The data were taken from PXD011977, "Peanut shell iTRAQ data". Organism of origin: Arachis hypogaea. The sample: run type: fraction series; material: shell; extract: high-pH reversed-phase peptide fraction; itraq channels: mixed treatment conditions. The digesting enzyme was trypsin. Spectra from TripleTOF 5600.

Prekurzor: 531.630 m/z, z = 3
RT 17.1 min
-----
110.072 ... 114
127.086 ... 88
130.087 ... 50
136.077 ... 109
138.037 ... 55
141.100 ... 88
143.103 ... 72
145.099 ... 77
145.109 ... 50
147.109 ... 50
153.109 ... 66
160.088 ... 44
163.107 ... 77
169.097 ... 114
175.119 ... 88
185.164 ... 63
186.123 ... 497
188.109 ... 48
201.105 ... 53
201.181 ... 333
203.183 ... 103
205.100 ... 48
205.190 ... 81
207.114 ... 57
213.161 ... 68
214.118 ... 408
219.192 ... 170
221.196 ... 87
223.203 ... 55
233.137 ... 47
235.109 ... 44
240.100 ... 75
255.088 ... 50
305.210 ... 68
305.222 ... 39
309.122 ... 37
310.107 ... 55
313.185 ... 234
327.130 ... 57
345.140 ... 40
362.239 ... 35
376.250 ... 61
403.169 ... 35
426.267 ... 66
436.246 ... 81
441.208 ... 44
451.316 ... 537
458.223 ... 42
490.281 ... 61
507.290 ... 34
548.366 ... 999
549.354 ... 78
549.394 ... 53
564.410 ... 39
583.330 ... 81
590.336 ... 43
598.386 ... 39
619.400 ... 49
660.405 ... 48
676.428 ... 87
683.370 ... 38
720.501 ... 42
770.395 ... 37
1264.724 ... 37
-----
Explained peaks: y1 = 451.316, y2 = 548.366, y3 = 619.400, y4 = 676.428, b2 = 214.118, b3 = 313.185, b4 = 426.267, b6 = 683.370, b7 = 770.395, a2 = 186.123, internal AP-CO = 141.100, internal AP = 169.097, internal VI-CO = 185.164, internal FG = 205.100, internal SF-CO = 207.114, internal VI = 213.161, internal SF = 235.109, internal EQS-H2O = 327.130, internal EQS = 345.140, internal IEQS = 458.223, cleaved tag = 305.210
Plausible peptides:
* NVVIEQSFGAPK[iTRAQ8plex] | 99%
Chemical formula: C65[13C]7H117N18[15N]O21; Calculated monoisotopic mass: 1591.8877 Da; Bond coverage: 9 of 11; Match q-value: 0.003; Residues whose order the peaks leave open: N1-V2, E5-Q6